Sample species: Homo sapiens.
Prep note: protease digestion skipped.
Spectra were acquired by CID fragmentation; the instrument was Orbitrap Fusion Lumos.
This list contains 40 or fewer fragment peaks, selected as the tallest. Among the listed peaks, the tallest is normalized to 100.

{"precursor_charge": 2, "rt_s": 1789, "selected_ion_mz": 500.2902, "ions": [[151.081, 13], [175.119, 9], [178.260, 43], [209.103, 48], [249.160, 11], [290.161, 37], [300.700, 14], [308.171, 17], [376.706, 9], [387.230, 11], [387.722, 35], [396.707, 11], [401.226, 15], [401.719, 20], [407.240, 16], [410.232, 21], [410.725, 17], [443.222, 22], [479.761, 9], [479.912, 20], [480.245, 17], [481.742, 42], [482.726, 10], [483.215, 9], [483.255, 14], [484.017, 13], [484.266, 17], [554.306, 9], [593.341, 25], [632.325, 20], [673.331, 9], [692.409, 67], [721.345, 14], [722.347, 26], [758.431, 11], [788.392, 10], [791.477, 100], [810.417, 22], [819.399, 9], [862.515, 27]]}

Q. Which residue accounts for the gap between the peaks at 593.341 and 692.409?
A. Delta = 99.068; match: valine (V) (residue mass 99.068).

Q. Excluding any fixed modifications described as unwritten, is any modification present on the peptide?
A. Negative.

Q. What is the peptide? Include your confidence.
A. HAVVVGVYR
Probability: 99%

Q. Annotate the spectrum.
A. 175.119 y1, 209.103 b2, 290.161 b3-H2O, 308.171 b3, 407.240 b4, 593.341 y5, 692.409 y6, 791.477 y7, 862.515 y8